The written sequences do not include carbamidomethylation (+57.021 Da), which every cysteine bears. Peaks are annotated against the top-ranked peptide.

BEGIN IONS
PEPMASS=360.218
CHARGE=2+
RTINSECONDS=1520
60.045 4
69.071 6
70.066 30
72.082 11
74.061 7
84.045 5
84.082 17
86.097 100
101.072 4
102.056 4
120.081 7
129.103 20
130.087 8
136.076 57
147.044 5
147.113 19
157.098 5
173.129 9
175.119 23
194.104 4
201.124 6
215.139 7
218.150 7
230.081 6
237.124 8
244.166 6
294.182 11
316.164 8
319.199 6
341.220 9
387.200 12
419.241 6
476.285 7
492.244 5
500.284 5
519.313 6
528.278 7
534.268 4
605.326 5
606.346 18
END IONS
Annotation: {"y1": 147.113, "y2": 218.150, "y3": 319.199, "y5": 519.313, "y6": 606.346, "b2": 201.124, "y1-18": 129.103, "y1-17": 130.087, "a2": 173.129, "S immonium": 60.045, "T immonium": 74.061, "K-17 immonium": 84.082, "L/I immonium": 86.097}
Matches:
1) ISSLTAK | near certain, 99%
Mods: none; Molecular formula: C31H58N8O11; Calculated monoisotopic mass: 718.4225 Da; Intensity explained: 46%; Cleavages seen: 5 of 6; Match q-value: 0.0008; From protein: DmX-like protein 2 (Dmxl2, Q8BPN8); Protein's organism: Mus musculus; Precursor neutral mass: 718.421 Da; Residues the ladder does not order: S3-L4

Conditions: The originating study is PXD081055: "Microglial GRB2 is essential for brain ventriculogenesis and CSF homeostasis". The biological source of the sample is Mus musculus. Conditions of this sample: material: whole brain; genotype: wild type (Grb2 fl/fl control). The digest was prepared with trypsin. Mass spectrometer Q Exactive Plus, fragmentation HCD.